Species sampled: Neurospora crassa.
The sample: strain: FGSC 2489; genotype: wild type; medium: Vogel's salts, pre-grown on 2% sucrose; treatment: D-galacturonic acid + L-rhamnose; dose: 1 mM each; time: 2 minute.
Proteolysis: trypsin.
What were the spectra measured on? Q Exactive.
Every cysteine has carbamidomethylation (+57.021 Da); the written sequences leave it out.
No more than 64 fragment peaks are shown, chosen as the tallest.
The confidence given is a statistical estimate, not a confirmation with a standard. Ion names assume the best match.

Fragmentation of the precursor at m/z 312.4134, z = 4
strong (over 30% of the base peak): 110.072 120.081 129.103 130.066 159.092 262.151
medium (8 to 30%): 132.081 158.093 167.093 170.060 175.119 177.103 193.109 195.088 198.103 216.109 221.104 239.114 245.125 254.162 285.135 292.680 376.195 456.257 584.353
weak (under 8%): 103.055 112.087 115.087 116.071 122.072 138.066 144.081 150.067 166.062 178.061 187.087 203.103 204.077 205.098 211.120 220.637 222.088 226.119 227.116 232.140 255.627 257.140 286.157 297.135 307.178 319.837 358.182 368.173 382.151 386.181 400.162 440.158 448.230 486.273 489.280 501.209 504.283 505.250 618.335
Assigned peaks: 175.12 y1 +R; 262.15 y2 +S; 448.23 y3 +W; 505.25 y4 +G; 618.34 y5 +L; 239.11 b2 +TH; 386.18 b3 +F; 501.21 b4 +D; 358.18 b9+++; 158.09 y1-NH3; 245.13 y2-NH3; 221.10 b2-H2O; 368.17 b3-H2O; 211.12 a2; 257.14 int. HF-CO; 285.14 int. HF; 400.16 int. HFD; 504.28 int. FDKL; 110.07 immonium H; 112.09 immonium R-NH3; 120.08 immonium F; 159.09 immonium W
ID: THFDKLGWSR
Match confidence: confident
Other candidates: n/a
Elemental formula: C57H83N17O15 | Calculated mass: 1245.6255 Da | Matched intensity: 52% | Cleavages seen: 8 of 9 | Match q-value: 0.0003 | Residues the ladder does not order: T1-H2